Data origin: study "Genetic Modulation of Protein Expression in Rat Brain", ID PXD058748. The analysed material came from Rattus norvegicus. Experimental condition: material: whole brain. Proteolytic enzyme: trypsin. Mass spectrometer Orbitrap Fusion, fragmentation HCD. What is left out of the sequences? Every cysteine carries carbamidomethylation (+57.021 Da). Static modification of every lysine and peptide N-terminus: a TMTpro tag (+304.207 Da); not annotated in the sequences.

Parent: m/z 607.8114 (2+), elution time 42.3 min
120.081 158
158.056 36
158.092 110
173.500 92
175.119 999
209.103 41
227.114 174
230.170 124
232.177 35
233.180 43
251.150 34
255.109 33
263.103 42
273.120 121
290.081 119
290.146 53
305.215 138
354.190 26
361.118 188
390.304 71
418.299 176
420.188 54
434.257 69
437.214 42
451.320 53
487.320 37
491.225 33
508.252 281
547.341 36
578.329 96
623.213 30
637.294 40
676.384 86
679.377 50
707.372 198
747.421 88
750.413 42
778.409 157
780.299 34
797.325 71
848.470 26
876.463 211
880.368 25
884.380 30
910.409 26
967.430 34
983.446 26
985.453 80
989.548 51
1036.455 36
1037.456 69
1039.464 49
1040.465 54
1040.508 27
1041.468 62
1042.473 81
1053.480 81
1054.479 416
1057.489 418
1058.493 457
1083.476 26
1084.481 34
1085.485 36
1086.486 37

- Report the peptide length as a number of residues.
  The peptide has 7 residues.

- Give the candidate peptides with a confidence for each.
  LCEAFDR
Confidence in the match: 99%

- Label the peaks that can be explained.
  - y1, 175.119
- y4, 508.252
- b3, 707.372
- internal CEA, 361.118
- b1, 418.299
- Imm-F, 120.081
- b4, 778.409
- intact tag, 305.215
- y2-NH3, 273.120
- internal CE, 290.081
- y1-NH3, 158.092
- b2, 578.329
- y6, 797.325
- a1, 390.304
- y3-NH3, 420.188
- y2, 290.146
- a3, 679.377
- internal FD, 263.103
- a4, 750.413
- y3, 437.214
- y5, 637.294
- y6-NH3, 780.299
- y4-NH3, 491.225
- b6, 1040.508